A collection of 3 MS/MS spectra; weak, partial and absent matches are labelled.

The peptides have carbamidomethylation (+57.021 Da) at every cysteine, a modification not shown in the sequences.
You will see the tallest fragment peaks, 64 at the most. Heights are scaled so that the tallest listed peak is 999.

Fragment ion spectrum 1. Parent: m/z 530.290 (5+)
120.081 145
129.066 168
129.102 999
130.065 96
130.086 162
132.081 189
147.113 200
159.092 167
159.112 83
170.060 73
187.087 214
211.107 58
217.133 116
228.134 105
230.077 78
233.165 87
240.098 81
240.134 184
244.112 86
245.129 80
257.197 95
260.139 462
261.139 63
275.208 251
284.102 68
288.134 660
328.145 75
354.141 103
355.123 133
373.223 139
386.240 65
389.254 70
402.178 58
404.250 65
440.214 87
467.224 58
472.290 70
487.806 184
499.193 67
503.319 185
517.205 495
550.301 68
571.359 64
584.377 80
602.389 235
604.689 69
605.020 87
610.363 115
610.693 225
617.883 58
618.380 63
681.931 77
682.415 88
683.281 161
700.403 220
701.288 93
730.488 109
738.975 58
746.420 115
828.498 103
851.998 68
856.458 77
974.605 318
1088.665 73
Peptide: TWNDPSVQQDIKFLPFKVVEKK with an M+1 precursor
Posterior probability: 50%
Other candidates: TWNDPSVQQ[+0.9840]DIKFLPFKVVEKK (20%); TWNDPSVQ[+0.9840]QDIKFLPFKVVEKK (15%)
Assignments (first sequence): 129.102 y1-H2O | 288.134 b2 | 517.205 b4 | 260.139 a2 | 974.605 y8 | 275.208 y2 | 602.389 y5 | 700.403 internal PFKVVE | 147.113 y1 | 503.319 y4 | 487.806 y8^2 | 159.092 Imm-W | 130.086 y1-NH3 | 683.281 b6-H2O | 120.081 Imm-F | 373.223 internal PFK | 217.133 internal PF-CO | 730.488 y6 | 228.134 internal VQ | 257.197 y2-H2O | 701.288 b6 | 584.377 y5-H2O | 245.129 internal PF | 230.077 internal ND | 681.931 y11^2 | 472.290 internal PFKV | 389.254 internal IKF | 499.193 b4-H2O | 386.240 y3-H2O | 404.250 y3 | 571.359 internal PFKVV | 618.380 y10^2 M+1 | 402.178 b3 | 617.883 y10^2

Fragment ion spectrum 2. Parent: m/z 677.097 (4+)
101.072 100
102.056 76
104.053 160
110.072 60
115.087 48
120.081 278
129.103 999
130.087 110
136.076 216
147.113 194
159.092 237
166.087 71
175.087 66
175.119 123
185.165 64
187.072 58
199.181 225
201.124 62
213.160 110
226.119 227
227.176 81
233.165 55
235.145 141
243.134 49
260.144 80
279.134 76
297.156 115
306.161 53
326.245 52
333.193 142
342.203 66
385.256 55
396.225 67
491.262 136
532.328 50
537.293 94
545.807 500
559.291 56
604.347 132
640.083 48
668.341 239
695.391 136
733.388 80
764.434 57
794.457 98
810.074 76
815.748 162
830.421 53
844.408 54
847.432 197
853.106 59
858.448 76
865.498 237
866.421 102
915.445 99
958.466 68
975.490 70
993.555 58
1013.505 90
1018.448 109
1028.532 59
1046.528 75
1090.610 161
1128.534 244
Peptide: MKGELEQTKDKLEQAQNELSAWK with an M+1 precursor
Posterior probability: 90%
Assignments: 129.103 y1-H2O | 159.092 Imm-W | 847.432 y7 | 147.113 y1 | 815.748 y21^3 | 104.053 Imm-M | 333.193 y2 | 491.262 y4 | 604.347 y5 | 130.087 y1-NH3 | 101.072 Imm-Q | 733.388 y6 | 260.144 b2 | 102.056 Imm-E | 858.448 y22^3 | 1046.528 y9 | 975.490 y8 | 958.466 y8-NH3 | 559.291 b5 | 830.421 y14^2

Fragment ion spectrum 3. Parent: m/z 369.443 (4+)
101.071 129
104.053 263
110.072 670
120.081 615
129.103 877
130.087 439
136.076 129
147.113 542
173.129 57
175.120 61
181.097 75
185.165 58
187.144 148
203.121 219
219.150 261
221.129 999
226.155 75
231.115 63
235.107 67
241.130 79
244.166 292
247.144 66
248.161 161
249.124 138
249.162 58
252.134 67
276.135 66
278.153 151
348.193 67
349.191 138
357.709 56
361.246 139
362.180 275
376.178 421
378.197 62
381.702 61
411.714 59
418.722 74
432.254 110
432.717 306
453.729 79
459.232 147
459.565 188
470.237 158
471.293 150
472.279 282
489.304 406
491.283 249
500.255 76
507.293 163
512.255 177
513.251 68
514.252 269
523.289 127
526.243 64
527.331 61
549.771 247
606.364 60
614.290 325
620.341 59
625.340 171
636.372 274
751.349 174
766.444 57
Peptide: VTRPDSGHLYAMK
Posterior probability: 99%
Assignments: 129.103 y1-H2O | 110.072 Imm-H | 147.113 y1 | 130.087 y1-NH3 | 104.053 Imm-M | 459.565 y12^3 M+1 | 512.255 y4 | 625.340 y5 | 470.237 internal TRPD | 278.153 y2 | 459.232 y12^3 | 349.191 y3 | 136.076 Imm-Y | 453.729 y8^2 | 348.193 internal LYA | 381.702 y6^2 | 173.129 a2

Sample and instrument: The sample is from Homo sapiens. Proteins were subjected to digestion with trypsin. MS2 fragmentation method: HCD.